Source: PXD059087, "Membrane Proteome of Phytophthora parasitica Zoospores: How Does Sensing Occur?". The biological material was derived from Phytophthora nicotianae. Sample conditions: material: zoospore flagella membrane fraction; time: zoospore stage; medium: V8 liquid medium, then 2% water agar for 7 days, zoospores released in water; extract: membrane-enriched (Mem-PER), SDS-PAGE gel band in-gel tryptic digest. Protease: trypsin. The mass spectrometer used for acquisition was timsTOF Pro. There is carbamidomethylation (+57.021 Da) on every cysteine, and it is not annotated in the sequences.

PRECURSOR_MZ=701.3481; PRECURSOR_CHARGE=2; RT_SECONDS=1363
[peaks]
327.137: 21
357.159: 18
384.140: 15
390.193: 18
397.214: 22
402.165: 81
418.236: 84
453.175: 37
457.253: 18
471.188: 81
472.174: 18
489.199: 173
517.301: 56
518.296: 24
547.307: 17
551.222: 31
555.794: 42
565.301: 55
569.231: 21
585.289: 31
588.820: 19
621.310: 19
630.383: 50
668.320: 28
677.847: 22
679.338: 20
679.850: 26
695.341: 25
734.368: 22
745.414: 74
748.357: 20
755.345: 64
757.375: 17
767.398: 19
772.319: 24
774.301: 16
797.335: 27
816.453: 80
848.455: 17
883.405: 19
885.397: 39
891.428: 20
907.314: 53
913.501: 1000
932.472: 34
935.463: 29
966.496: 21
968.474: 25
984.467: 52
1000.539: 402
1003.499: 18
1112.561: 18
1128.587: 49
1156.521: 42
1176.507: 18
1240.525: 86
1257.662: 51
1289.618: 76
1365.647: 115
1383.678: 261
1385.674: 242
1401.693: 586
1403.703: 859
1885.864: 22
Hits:
#1 SGEQSPADIVGDVK 99%
PTMs: none; Molecular formula: C58H96N16O24; Monoisotopic mass: 1400.6783 Da; Bond coverage: 10 of 13; Neutral mass: 1400.682 Da; Specificity: one end was not made by the enzyme; Order not shown by the fragments: S1-G2, G11-D12, V13-K14
Annotated peaks: PADI internal 397.214; b4 402.165; y4 418.236; y9 2+ 457.253; b5-H2O 471.188; b5-NH3 472.174; b5 489.199; y5 517.301; y11-H2O 2+ 555.794; b6-NH3 569.231; y6 630.383; y7 745.414; b8 772.319; y8 816.453; b9 885.397; y9 913.501; b10 984.467; y10 1000.539; y11 1128.587; b12 1156.521; y12 1257.662; precursor 1401.693